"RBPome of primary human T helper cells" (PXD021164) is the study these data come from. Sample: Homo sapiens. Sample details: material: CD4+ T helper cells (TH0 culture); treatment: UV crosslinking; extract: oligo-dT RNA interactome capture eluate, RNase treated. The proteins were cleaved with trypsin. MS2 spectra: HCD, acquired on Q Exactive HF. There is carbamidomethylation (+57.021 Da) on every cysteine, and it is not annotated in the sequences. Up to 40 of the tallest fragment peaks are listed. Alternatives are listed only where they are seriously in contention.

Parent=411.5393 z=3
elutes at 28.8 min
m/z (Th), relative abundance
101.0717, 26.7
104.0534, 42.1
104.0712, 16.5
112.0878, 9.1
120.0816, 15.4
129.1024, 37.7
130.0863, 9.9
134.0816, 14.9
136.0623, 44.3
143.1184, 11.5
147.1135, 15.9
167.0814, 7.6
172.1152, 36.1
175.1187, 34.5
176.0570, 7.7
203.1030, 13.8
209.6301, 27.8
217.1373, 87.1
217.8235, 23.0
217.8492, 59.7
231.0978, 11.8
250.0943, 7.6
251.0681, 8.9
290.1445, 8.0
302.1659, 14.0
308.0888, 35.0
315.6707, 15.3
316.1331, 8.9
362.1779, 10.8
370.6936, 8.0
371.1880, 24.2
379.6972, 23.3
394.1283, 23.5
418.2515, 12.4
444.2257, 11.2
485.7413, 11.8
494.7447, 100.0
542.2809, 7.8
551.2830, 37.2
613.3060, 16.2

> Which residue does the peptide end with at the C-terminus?
Arginine, written R.

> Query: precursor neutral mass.
Neutral mass: 1231.596 Da; formula: (m/z − 1.00728) × 3.

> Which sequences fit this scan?
MITEQPDSRR
Match confidence: high, 99%

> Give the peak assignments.
y1 175.1187; y3 418.2515; y3^2 209.6301; y5^2 315.6707; y6^2 379.6972; y7^2 444.2257; y8^2 494.7447; y9^2 551.2830; y5-NH3 613.3060; y6-H2O^2 370.6936; y6-NH3^2 371.1880; y8-H2O^2 485.7413; y9-H2O^2 542.2809; a2 217.1373; internal TE-CO 203.1030; internal TE 231.0978; imm(Q) 101.0717; imm(M) 104.0534; imm(R-NH3) 112.0878

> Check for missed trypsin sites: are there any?
Count: 1. Location: after R9.